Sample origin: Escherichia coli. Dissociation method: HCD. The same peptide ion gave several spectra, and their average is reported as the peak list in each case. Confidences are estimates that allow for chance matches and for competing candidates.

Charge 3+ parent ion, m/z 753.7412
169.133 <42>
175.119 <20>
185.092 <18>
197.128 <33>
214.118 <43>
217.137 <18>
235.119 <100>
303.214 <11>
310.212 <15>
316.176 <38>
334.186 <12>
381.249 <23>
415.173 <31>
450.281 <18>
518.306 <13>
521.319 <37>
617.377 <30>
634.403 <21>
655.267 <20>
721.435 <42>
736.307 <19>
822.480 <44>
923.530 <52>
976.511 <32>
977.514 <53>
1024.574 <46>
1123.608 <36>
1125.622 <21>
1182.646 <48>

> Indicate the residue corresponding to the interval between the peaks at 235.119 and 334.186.
With a residue mass of 99.068, valine (V) matches the gap of 99.067.

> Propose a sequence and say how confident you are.
HPVIAVTGSSGAGTTTTSLAFRK
Conf.: confident
Other possibilities: none found

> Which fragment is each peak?
mz,ion
169.133,internal-PV-CO
197.128,internal-PV
235.119,b2
303.214,y2
310.212,internal-PVI
316.176,b3-H2O
334.186,b3
381.249,internal-PVIA
450.281,y3
518.306,b5
521.319,y4
617.377,b6
634.403,y5
721.435,y6
822.480,y7
923.530,y8
1024.574,y9
1125.622,y10
1182.646,y11

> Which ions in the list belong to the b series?
b2, b3, b5 and b6.

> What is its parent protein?
Probable phosphoribulokinase (prkB, P0AEX5), residues 5 to 27.

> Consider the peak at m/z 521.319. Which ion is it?
mz=521.319; ion=y4; description=the last 4 residues (AFRK), charge 1+

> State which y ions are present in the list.
y2, y3, y4, y5, y6, y7, y8, y9, y10 and y11.